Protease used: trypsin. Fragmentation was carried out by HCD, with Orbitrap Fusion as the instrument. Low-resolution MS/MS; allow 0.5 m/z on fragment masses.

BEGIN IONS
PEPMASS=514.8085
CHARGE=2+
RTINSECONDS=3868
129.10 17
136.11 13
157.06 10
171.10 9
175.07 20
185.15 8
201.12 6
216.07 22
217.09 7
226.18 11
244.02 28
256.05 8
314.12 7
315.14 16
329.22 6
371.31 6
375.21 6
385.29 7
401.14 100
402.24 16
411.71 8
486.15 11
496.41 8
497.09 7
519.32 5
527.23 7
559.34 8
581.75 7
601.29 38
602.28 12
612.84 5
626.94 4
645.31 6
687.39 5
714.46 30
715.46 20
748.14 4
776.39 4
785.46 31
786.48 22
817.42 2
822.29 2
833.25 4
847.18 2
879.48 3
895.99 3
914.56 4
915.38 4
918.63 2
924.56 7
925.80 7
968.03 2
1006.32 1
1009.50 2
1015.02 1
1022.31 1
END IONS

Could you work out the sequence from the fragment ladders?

From precursor m/z 514.8085 and charge 2+, the neutral mass comes to 1027.602 Da.

Take water plus a proton (19.018) as the start and read the y series from the C-terminus:
y1 175.07: +156.05 = R
y3 401.14: +226.07 = a gap that fits E + P, or L/I + L/I (order open)
y5 601.29: +200.15 = a gap that fits A + E, or C + P, or L/I + S, or T + V (order open)
y6 714.46: +113.17 = L/I
y7 785.46: +71.00 = A
y8 914.56: +129.10 = E
Subtract the last y ion from the whole peptide (MH+): 114.05 = N

The b ions, taken from the N-terminus, build up from a proton (1.007):
b2 244.02: +243.01 = a gap that fits D + K/Q, or E + N, or G + W, or R + S (order open)
b3 315.14: +71.12 = A

So far the sequence reads NEAL<200.15><226.07>R, with masses in place of the unread parts. L is written for L/I.

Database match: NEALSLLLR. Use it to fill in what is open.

SL accounts for the 200.15 gap (calc. 200.116).
LL accounts for the 226.07 gap (calc. 226.168).
Peptide mass: 1027.603 Da (calculated).

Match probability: 99%
Assigned peaks: y(1)-18 (157.06), y(1) (175.07), a(2) (216.07), b(2) (244.02), b(3) (315.14), y(3) (401.14), y(3) isotope (402.24), b(5)-18 (497.09), y(5) (601.29), y(5) isotope (602.28), y(6) (714.46), y(7) (785.46), y(8) (914.56)